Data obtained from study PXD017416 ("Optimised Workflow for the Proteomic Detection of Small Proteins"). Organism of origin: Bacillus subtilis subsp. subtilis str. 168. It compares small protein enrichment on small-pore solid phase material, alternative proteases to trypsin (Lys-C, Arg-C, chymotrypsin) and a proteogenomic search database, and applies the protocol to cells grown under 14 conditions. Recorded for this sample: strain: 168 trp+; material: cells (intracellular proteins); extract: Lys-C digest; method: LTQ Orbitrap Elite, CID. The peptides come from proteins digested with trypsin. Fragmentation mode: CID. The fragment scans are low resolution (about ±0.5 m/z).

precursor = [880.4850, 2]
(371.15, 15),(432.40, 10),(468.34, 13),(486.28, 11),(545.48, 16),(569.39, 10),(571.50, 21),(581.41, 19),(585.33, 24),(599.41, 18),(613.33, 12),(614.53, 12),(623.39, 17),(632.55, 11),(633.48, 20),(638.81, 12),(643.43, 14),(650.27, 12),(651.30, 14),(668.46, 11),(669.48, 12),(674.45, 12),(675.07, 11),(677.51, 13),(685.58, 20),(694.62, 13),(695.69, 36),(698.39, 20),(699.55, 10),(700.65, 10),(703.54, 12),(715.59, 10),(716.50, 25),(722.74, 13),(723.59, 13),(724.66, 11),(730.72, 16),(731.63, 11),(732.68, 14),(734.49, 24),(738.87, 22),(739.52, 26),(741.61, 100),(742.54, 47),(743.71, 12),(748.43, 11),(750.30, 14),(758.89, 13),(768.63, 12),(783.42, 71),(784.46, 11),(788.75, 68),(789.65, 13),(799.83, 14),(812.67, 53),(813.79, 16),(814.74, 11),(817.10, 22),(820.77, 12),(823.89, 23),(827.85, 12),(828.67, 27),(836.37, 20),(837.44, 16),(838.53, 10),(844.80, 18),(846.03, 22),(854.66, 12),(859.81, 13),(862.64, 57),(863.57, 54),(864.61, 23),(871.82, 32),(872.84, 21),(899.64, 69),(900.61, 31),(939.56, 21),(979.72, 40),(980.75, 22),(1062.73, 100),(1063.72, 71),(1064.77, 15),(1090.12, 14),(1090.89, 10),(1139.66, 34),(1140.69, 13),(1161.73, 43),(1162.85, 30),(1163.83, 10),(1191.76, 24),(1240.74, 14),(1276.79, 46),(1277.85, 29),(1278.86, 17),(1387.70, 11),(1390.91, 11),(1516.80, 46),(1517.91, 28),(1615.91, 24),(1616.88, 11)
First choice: IAGEIDVYSAPVLREK
ID confidence: firm, 99%
Mods: none; Elemental formula: C79H130N20O25; Share of listed intensity explained: 39%; Protein match: Anti-sigma-B factor antagonist (rsbV, P17903); Protein positions: 18-33; Organism: Bacillus subtilis; Peptide ends: one end was not made by the enzyme; Stretches of unproven order: I1-A2, G3-E4, P11-V12, R14-K16
Fragment ions: {"432.40": "y3 +REK", "545.48": "y4 +L", "741.61": "y6 +PV", "812.67": "y7 +A", "899.64": "y8 +S", "1062.73": "y9 +Y", "1161.73": "y10 +V", "1276.79": "y11 +D", "695.69": "y12++ +I", "788.75": "y14++ +GE", "371.15": "b4", "599.41": "b6 +ID", "698.39": "b7 +V", "581.41": "b6-H2O", "571.50": "a6", "871.82": "precursor-H2O++", "699.55": "b7 isotope", "742.54": "y6 isotope", "813.79": "y7 isotope", "900.61": "y8 isotope", "1063.72": "y9 isotope", "1162.85": "y10 isotope", "1277.85": "y11 isotope"}